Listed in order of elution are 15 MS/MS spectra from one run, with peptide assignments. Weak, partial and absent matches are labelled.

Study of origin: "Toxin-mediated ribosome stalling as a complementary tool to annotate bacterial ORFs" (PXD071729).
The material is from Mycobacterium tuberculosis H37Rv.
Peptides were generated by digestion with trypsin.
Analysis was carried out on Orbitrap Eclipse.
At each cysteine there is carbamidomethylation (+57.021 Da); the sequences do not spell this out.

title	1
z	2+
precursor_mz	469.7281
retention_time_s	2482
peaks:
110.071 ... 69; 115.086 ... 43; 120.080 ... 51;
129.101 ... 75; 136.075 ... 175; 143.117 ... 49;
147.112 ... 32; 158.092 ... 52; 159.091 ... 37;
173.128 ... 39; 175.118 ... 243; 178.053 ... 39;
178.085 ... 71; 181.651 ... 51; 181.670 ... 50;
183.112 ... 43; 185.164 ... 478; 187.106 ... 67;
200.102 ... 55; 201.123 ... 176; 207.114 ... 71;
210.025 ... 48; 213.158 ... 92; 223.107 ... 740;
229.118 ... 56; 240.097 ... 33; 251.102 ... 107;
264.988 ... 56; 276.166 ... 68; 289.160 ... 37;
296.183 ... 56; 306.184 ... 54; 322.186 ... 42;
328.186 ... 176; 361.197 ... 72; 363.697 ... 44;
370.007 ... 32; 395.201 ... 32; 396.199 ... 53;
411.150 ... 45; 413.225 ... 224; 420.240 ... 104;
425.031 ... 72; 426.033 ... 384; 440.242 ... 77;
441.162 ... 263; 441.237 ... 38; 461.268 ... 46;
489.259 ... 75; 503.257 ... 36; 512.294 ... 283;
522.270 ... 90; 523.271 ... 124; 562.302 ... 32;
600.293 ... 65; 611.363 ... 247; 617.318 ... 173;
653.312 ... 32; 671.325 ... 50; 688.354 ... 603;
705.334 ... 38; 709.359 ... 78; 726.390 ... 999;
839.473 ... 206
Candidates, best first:
- SYAQQWR, probability 0.99
Fragment matches: 223.107 [a2], 688.354 [y5], 175.118 [y1], 136.075 [imm Y], 617.318 [y4], 251.102 [b2], 489.259 [y3], 361.197 [y2], 600.293 [y4-NH3], 158.092 [y1-NH3], 671.325 [y5-NH3], 159.091 [imm W]
Another precursor seems to contribute: VLDVVHTR [z=2] - 213.158 [b2], 276.166 [y2], 328.186 [b3], 413.225 [y3], 512.294 [y4], 611.363 [y5], 726.390 [y6], 839.473 [y7]

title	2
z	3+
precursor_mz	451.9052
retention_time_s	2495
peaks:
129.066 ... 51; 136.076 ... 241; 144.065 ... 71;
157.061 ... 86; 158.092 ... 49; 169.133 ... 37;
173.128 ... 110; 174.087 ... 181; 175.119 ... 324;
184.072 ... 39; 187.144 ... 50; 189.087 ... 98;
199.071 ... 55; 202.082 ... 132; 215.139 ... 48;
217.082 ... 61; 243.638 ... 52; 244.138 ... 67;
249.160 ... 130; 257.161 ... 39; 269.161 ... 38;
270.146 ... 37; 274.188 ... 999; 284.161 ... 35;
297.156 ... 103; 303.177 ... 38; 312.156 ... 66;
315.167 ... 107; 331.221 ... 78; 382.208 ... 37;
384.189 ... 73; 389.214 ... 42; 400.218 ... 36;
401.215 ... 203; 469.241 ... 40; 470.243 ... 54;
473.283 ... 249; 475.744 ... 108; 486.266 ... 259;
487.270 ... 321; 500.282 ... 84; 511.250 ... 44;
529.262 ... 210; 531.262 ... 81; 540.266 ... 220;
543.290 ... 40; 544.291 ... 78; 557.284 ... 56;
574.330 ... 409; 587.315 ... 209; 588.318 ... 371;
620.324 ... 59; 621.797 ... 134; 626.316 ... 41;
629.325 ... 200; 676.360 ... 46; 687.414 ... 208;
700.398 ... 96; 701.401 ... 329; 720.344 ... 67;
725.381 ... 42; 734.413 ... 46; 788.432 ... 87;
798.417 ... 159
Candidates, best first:
- KAAEEPVEVPER, probability 0.99
Fragment matches: 175.119 [y1], 529.262 [b5], 401.215 [y3], 629.325 [y5], 315.167 [y5^2], 500.282 [y4], 384.189 [y3-NH3], 158.092 [y1-NH3], 511.250 [b5-H2O], 725.381 [b7], 626.316 [b6], 382.208 [b4-H2O], 400.218 [b4]
Another precursor seems to contribute: NSLTPDVR [z=2] - 202.082 [b2], 274.188 [y2], 389.214 [y3], 486.266 [y4], 587.315 [y5], 700.398 [y6]

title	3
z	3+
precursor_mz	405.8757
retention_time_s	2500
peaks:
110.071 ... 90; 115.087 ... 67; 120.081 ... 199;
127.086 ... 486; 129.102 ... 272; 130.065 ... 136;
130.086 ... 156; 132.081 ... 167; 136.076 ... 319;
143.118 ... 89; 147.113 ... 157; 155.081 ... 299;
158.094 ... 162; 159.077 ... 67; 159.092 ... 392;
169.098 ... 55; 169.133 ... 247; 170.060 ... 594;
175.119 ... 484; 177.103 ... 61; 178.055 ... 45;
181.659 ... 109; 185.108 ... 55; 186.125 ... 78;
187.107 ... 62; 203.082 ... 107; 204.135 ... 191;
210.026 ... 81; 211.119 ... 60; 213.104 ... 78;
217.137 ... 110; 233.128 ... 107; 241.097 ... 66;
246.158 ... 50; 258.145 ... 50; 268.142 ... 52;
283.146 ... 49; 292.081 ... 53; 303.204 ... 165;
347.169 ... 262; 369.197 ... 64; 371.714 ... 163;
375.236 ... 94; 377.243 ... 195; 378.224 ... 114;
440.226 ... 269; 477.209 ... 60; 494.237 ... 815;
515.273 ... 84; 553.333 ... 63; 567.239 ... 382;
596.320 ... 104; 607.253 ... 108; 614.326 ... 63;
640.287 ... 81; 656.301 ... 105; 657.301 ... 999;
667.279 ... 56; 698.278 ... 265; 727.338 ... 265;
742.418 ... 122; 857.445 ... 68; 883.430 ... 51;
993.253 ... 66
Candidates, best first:
- WATDARPDVGK, probability 0.90
Fragment matches: 159.092 [imm W], 129.102 [y1-H2O], 204.135 [y2], 303.204 [y3], 371.714 [y7^2], 147.113 [y1], 130.086 [y1-NH3], 742.418 [y7], 186.125 [y2-H2O], 857.445 [y8], 187.107 [y2-NH3], 258.145 [y5^2]

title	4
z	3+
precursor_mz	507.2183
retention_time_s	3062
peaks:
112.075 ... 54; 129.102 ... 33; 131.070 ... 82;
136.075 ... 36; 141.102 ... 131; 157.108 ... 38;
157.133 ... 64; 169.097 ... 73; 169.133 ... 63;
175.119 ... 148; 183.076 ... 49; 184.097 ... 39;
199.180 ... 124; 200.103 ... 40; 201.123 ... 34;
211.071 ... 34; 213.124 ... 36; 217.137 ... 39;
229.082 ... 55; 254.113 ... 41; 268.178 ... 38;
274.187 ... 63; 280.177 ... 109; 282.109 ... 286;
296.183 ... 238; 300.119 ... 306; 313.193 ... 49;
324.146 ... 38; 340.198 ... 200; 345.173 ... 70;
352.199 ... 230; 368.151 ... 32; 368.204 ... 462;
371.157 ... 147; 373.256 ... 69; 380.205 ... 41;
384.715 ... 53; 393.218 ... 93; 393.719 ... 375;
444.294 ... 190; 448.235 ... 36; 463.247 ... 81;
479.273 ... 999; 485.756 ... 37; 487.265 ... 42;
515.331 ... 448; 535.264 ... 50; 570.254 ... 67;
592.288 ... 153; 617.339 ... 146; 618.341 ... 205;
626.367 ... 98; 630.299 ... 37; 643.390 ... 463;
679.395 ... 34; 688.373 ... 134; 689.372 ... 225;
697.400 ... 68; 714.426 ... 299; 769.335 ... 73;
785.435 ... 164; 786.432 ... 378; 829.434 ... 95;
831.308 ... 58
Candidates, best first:
- WHDGDYGPGSAMAR, probability 0.90
Fragment matches: 592.288 [y6], 175.119 [y1], 345.173 [y7^2], 831.308 [b7], 535.264 [y5], 157.108 [y1-H2O], 324.146 [b2], 136.075 [imm Y], 448.235 [y4]

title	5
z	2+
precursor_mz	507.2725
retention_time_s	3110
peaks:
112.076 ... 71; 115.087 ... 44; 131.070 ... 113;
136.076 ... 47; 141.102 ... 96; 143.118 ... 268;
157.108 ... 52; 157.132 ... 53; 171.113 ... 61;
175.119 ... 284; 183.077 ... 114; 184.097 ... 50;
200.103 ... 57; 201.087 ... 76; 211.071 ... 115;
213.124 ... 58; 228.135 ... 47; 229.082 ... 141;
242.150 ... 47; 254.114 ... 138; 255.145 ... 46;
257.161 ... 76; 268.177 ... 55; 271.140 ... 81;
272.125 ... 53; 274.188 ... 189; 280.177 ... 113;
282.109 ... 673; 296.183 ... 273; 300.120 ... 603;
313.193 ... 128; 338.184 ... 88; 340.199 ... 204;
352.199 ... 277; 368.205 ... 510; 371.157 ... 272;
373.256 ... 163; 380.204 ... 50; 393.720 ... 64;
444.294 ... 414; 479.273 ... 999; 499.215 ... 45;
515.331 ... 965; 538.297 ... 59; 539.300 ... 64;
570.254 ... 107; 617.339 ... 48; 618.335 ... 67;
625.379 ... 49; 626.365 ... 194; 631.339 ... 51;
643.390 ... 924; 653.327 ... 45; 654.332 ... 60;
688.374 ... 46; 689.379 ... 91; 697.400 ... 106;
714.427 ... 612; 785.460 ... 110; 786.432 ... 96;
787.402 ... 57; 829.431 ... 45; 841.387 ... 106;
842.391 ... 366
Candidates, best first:
- YSTFAAVVR, probability 0.95
Fragment matches: 515.331 [y5], 444.294 [y4], 175.119 [y1], 274.188 [y2], 373.256 [y3], 570.254 [b5], 257.161 [y2-NH3], 157.108 [y1-H2O], 136.076 [imm Y], 499.215 [b4]
Another precursor seems to contribute: AVGMDVYTR [z=2] - 171.113 [b2], 228.135 [b3], 538.297 [y4], 653.327 [y5], 841.387 [y7]

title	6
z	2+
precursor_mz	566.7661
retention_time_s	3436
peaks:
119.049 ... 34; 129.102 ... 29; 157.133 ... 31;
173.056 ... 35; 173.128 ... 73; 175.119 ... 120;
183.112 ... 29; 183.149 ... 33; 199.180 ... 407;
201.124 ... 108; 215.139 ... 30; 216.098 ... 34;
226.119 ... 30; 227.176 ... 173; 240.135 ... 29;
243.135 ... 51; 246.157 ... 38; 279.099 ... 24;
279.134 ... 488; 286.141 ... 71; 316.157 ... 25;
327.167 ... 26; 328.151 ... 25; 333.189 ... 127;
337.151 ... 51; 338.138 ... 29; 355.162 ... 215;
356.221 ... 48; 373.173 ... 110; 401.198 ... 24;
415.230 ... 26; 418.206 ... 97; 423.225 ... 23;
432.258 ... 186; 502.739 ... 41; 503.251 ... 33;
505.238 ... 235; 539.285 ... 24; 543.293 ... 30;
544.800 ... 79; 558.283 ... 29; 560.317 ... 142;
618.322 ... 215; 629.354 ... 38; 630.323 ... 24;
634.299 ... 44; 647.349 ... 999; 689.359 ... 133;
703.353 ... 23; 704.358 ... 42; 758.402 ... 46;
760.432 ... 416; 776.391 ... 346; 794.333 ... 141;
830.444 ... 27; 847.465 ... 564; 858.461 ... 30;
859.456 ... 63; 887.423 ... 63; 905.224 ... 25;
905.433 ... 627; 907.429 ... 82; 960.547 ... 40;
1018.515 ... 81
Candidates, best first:
- AGPLCMAEGAR, probability 0.90
Fragment matches: 794.333 [y7], 175.119 [y1], 907.429 [y8], 634.299 [y6], 502.739 [y9^2], 246.157 [y2], 503.251 [y5], 226.119 [b3]
Another precursor seems to contribute: LLESALSGGER [z=2] - 227.176 [b2], 356.221 [b3], 418.206 [y4], 505.238 [y5], 618.322 [y6], 689.359 [y7], 776.391 [y8], 905.433 [y9], 1018.515 [y10]

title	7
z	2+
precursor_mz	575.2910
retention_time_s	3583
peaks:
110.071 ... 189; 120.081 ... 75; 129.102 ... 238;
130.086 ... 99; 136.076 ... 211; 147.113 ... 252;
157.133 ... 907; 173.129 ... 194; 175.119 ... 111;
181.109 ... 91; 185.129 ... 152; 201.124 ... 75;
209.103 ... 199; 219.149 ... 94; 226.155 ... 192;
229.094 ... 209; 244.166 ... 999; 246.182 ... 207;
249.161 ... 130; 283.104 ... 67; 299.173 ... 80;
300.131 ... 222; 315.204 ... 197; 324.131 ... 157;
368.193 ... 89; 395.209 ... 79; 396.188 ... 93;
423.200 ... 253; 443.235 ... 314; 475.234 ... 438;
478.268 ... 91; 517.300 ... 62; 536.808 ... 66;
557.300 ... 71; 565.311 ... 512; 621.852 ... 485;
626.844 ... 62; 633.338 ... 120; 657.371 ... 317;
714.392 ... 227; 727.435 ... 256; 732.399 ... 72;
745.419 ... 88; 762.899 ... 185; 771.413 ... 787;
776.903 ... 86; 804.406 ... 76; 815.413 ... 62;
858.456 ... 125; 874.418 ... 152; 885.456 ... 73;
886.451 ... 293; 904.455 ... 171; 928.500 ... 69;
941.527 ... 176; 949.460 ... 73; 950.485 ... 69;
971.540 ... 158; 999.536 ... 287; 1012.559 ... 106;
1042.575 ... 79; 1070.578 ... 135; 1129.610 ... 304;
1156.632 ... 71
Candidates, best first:
- SLPGM(+15.99)LM(+15.99)AAAR, probability 0.60
Fragment matches: 475.234 [y9^2], 443.235 [y9-CH4SO^2], 173.129 [a2], 175.119 [y1], 201.124 [b2], 949.460 [y9], 885.456 [y9-CH4SO]
Another precursor seems to contribute: HADVPIVGDVK [z=2] - 147.113 [y1], 209.103 [b2], 246.182 [y2], 324.131 [b3], 423.200 [b4], 517.300 [y5], 633.338 [b6], 727.435 [y7], 732.399 [b7], 904.455 [b9], 941.527 [y9]

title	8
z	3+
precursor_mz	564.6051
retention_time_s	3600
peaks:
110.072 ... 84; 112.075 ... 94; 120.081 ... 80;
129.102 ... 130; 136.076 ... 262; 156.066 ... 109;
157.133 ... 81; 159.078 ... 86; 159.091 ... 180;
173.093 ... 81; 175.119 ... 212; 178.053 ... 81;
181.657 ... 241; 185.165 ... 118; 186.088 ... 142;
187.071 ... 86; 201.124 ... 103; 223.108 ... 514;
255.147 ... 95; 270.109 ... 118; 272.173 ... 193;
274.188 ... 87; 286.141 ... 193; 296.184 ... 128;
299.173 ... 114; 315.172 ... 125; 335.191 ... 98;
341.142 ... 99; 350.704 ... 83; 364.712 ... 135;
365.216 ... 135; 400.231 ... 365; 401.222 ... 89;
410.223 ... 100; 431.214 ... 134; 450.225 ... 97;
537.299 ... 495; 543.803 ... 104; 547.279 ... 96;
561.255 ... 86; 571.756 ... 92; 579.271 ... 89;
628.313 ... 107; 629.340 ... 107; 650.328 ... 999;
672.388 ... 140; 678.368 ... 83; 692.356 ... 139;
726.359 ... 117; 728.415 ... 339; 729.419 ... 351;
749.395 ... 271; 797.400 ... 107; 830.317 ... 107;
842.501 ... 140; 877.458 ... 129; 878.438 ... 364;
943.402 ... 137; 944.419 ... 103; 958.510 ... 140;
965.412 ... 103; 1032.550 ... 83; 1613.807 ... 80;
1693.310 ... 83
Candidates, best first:
- AENGSEGANLVSYGAPR, probability 0.90
Fragment matches: 650.328 [y6], 400.231 [y4], 749.395 [y7], 136.076 [imm Y], 175.119 [y1], 272.173 [y2], 958.510 [y9-H2O], 943.402 [b10], 299.173 [internal-ANL], 830.317 [b9], 255.147 [y2-NH3], 173.093 [a2]

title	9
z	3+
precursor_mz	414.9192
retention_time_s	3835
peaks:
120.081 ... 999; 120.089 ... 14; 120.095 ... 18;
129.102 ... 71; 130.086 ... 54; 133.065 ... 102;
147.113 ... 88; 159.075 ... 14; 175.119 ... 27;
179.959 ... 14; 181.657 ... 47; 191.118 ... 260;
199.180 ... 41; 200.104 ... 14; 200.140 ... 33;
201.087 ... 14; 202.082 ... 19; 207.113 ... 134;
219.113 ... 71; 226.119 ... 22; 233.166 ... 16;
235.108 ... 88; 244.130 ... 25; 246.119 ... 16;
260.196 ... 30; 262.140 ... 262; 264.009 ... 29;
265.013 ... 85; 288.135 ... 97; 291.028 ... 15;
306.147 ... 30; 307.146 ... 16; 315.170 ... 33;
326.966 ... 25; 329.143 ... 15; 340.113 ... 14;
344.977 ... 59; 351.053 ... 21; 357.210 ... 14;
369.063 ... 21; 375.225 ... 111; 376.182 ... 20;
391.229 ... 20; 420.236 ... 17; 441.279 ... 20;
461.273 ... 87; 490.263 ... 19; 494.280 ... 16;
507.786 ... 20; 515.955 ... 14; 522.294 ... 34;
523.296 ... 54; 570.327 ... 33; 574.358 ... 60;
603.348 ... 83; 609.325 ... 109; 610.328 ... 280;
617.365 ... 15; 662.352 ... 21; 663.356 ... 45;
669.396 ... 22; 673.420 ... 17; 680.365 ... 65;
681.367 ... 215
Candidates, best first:
- KIQAEVLSNLK, probability 0.90
Fragment matches: 147.113 [y1], 461.273 [y4], 129.102 [y1-H2O], 574.358 [y5], 130.086 [y1-NH3], 570.327 [b5], 260.196 [y2], 669.396 [b6], 441.279 [b4], 673.420 [y6], 357.210 [y3-NH3]

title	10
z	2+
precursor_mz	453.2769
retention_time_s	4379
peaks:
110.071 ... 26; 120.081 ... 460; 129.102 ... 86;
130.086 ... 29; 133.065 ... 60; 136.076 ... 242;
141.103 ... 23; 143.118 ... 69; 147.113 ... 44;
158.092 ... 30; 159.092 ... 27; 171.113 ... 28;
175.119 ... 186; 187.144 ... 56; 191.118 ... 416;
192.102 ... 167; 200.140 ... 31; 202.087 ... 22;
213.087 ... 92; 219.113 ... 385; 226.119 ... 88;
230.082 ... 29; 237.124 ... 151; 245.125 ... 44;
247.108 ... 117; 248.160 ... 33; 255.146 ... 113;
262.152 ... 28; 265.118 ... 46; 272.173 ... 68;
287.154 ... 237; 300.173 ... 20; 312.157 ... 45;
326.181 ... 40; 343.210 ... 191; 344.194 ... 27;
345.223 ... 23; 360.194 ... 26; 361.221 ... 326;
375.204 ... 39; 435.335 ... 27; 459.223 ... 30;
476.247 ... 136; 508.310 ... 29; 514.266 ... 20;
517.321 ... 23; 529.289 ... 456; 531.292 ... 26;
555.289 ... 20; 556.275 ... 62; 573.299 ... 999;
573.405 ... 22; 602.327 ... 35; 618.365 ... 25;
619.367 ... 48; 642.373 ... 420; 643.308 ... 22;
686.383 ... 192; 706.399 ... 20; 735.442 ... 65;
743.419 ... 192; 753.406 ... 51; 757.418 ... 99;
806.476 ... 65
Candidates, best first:
- VANLFLTK, probability 0.80
Fragment matches: 120.081 [imm F], 129.102 [y1-H2O], 143.118 [a2], 735.442 [y6], 806.476 [y7], 147.113 [y1], 248.160 [y2], 508.310 [y4], 130.086 [y1-NH3], 171.113 [b2]
Another precursor seems to contribute: FALPDVSR [z=2] - 175.119 [y1], 219.113 [b2], 262.152 [y2], 361.221 [y3], 476.247 [y4], 573.299 [y5], 686.383 [y6], 757.418 [y7]

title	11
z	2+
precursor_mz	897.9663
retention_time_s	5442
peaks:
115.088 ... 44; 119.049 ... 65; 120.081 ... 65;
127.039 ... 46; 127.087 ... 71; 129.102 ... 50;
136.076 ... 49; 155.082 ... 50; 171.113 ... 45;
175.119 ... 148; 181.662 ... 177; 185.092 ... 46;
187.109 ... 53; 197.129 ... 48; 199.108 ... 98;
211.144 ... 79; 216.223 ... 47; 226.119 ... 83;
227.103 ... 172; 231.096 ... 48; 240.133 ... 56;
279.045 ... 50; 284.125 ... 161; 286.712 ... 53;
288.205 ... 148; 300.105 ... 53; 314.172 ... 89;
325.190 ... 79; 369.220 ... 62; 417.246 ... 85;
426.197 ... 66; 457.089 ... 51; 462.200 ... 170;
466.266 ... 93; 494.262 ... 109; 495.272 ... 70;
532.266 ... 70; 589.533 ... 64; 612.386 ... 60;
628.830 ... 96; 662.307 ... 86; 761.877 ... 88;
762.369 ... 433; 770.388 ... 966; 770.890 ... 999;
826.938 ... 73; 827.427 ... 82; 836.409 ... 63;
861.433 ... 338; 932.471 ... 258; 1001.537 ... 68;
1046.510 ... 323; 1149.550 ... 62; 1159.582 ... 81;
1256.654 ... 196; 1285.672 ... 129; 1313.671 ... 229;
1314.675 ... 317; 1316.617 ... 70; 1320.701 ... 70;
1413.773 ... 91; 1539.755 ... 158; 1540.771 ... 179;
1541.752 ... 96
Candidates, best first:
- AAIPEGPINAVTEDELR, probability 0.99
Fragment matches: 770.890 [y14^2 M+1], 770.388 [y14^2], 762.369 [y6], 861.433 [y7], 1046.510 [y9], 1314.675 [y12 M+1], 932.471 [y8], 1313.671 [y12], 1256.654 [y11], 1540.771 [y14 M+1], 227.103 [internal-PE], 284.125 [internal-PEG], 1539.755 [y14], 175.119 [y1], 288.205 [y2], 494.262 [internal-PEGPI], 199.108 [internal-PE-CO], 628.830 [y11^2], 761.877 [y14-NH3^2], 417.246 [y3], 1159.582 [y10], 211.144 [internal-IP], 325.190 [internal-PIN], 826.938 [y15^2], 127.087 [internal-GP-CO], 532.266 [y4], 155.082 [internal-GP], 231.096 [internal-TE], 171.113 [internal-AV], 115.088 [a2]

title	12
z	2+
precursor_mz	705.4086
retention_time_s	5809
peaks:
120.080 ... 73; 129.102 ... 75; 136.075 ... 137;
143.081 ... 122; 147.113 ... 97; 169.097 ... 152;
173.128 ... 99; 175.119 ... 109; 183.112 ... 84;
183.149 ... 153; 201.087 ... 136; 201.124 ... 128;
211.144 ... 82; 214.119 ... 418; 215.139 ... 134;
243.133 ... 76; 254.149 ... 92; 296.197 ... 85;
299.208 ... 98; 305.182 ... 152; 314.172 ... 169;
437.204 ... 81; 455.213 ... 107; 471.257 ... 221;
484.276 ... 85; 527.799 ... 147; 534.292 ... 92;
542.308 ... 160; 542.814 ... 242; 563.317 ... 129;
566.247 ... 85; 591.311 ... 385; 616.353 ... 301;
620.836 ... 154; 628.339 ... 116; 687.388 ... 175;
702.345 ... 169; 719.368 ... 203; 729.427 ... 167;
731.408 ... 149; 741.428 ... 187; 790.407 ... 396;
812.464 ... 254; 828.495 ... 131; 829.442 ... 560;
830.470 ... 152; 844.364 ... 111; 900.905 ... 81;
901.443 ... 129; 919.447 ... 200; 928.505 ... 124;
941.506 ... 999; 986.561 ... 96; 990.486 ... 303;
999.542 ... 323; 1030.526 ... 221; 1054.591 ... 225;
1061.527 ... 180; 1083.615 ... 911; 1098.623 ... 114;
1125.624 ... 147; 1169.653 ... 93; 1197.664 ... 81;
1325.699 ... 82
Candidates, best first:
- AAALPGVVDIVAASR, probability 0.99
Fragment matches: 1083.615 [y11], 214.119 [b3], 812.464 [y8-H2O], 542.308 [y11^2], 830.470 [y8], 731.408 [y7], 143.081 [b2], 175.119 [y1], 986.561 [y10]
Another precursor seems to contribute: TRLEQLAELAAEAQGSAASAK [z=3] - 147.113 [y1], 305.182 [y3], 534.292 [y6], 591.311 [y7], 628.339 [b5], 719.368 [y8], 741.428 [b6], 790.407 [y9], 919.447 [y10], 941.506 [b8], 990.486 [y11], 1054.591 [b9], 1061.527 [y12], 1125.624 [b10], 1325.699 [b12]

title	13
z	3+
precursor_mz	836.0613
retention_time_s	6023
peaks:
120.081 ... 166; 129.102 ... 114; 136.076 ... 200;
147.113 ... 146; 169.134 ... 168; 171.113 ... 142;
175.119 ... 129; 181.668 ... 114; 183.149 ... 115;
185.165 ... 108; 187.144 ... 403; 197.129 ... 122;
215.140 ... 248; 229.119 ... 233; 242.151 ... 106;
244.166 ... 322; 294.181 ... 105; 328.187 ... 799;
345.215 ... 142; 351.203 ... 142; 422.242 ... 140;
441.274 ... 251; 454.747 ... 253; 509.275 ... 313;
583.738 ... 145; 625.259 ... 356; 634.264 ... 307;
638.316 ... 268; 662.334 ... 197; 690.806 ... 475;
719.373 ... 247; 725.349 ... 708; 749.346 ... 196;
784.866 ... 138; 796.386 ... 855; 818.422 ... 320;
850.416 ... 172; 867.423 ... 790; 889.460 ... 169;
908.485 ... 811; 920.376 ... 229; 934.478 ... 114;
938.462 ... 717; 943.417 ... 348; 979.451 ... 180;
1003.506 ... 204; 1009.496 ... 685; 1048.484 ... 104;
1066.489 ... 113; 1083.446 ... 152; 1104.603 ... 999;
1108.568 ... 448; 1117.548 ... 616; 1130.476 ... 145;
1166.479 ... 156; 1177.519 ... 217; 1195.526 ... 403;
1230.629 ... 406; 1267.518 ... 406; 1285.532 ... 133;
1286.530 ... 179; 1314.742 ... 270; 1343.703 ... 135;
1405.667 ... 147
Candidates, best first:
- TLEEGGAM(+15.99)DYTTIVAAAASESAGFK, probability 0.99
Fragment matches: 796.386 [y8], 867.423 [y9], 938.462 [y10], 725.349 [y7], 1009.496 [y11], 1108.568 [y12], 1267.518 [b12-H2O], 187.144 [a2], 509.275 [y5], 638.316 [y6], 215.140 [b2], 920.376 [b9], 136.076 [imm Y], 1286.530 [b12 M+1], 120.081 [imm F], 1166.479 [b11-H2O], 147.113 [y1], 171.113 [internal-VA], 351.203 [y3], 422.242 [y4], 1285.532 [b12], 197.129 [b2-H2O], 129.102 [y1-H2O], 242.151 [internal-VAA], 294.181 [y2]

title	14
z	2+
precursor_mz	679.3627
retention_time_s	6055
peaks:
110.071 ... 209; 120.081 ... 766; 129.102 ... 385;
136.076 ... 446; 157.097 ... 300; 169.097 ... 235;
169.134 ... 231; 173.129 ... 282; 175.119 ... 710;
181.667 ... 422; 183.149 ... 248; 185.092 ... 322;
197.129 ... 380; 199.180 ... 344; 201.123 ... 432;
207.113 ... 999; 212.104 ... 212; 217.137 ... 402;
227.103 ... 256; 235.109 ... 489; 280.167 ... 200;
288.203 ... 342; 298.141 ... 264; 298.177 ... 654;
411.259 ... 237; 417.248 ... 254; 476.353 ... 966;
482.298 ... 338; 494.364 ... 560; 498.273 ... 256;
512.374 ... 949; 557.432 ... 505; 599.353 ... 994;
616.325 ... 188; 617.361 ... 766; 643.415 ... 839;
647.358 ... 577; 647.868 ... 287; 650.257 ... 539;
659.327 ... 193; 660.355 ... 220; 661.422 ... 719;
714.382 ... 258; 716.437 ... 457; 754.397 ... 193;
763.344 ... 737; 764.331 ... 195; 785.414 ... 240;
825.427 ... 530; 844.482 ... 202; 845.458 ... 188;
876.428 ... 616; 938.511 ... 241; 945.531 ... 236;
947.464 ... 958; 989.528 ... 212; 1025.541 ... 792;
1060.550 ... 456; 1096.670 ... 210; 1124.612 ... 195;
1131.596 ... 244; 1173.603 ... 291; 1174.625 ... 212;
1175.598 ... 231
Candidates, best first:
- SPLLALIADCER, probability 0.99
Fragment matches: 947.464 [y8], 763.344 [y6], 175.119 [y1], 298.177 [b3], 876.428 [y7], 650.257 [y5], 1060.550 [y9], 482.298 [b5], 185.092 [b2], 157.097 [a2], 411.259 [b4], 280.167 [b3-H2O]

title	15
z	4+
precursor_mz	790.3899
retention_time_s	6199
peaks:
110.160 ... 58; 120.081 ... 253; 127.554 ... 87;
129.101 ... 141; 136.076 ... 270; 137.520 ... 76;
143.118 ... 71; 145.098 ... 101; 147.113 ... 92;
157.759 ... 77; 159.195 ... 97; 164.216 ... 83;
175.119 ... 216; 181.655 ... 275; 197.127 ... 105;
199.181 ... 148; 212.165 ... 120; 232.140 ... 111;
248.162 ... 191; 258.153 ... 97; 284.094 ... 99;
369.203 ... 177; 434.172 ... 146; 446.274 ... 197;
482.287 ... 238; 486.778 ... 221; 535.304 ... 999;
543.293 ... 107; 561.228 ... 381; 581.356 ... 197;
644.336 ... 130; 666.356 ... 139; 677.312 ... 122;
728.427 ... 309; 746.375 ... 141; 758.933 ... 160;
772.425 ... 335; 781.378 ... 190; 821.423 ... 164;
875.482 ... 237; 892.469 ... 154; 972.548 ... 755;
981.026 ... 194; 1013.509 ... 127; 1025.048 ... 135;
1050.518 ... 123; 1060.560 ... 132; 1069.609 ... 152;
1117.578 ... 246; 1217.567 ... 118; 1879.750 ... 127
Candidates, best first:
- TANM(+15.99)QSYLDASPVTHISADAPPFFVLHGR, probability 0.90
Fragment matches: 535.304 [y9^2], 972.548 [y8], 728.427 [y6], 136.076 [imm Y], 120.081 [imm F], 1117.578 [y21^2], 482.287 [y4], 875.482 [y7], 486.778 [y8^2], 175.119 [y1], 581.356 [y5], 981.026 [y18^2], 369.203 [y3], 1069.609 [y9], 434.172 [b4], 232.140 [y2], 145.098 [a2]